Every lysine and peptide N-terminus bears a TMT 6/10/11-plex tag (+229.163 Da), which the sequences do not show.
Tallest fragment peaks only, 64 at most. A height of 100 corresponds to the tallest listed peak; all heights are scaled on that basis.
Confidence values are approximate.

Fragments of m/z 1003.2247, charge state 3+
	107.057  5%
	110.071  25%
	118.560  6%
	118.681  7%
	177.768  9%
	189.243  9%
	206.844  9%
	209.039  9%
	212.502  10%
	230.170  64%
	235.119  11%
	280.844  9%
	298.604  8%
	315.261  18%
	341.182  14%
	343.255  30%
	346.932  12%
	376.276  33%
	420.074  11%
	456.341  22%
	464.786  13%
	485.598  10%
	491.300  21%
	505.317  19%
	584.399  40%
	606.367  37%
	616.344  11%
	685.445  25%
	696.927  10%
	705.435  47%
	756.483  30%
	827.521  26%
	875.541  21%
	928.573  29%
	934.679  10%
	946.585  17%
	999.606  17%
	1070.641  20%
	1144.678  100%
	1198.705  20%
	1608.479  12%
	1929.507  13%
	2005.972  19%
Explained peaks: {"110.071": "H immonium", "230.170": "cleaved tag", "235.119": "int HP", "315.261": "a1", "341.182": "int PTAA", "343.255": "b1", "376.276": "y1", "456.341": "b2", "464.786": "y7-H2O++", "505.317": "y2", "584.399": "b3", "606.367": "y3", "685.445": "b4", "705.435": "y4", "756.483": "b5", "827.521": "b6", "875.541": "y6", "928.573": "b7", "946.585": "y7", "999.606": "b8", "1070.641": "b9", "1144.678": "y9", "1198.705": "b10"}
Peptide call: LLQTAATAAQQGGQASHPTAAVVTEK, 99%
PTMs: only the fixed ones; Chemical formula: C124[13C]8H221N35[15N]2O42; Monoisotopic mass: 3006.6504 Da; Precursor error: +0.6 ppm; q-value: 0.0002; Source protein: Signal transducer and activator of transcription (STAT3, A0A8C0QMC6); Protein's organism: Canis lupus

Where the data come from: Material from Canis lupus familiaris was analysed. Experimental condition: strain: MDCK-II. The digestion used trypsin. Data were collected on Orbitrap Fusion Lumos.